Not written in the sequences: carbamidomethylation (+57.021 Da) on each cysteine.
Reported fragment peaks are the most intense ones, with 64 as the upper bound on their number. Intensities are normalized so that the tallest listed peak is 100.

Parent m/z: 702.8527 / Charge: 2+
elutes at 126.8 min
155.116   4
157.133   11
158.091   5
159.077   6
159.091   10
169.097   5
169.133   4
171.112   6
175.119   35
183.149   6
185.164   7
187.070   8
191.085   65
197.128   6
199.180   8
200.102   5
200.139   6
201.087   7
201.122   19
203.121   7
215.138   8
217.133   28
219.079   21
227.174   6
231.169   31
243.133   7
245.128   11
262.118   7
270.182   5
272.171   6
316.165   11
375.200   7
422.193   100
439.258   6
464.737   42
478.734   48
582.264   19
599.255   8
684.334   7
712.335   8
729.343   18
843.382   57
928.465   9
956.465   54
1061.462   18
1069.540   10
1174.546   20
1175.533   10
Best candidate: SMPFAEHFNLLV [0.90]
Calculated mass: 1403.6908 Da
Share of listed intensity explained: 19%
Bond coverage: 3 of 11
Ions assigned: 191.09 (a2); 231.17 (y2); 219.08 (b2); 1174.55 (b10); 1061.46 (b9)

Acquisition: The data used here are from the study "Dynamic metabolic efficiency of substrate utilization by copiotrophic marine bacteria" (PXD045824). Species in the dataset: Alteromonas macleodii and Ruegeria pomeroyi DSS-3. Recorded for this sample: strain: DSS-3; material: cells; medium: acetate. Proteins were subjected to digestion with trypsin. Acquisition was done on Orbitrap Fusion.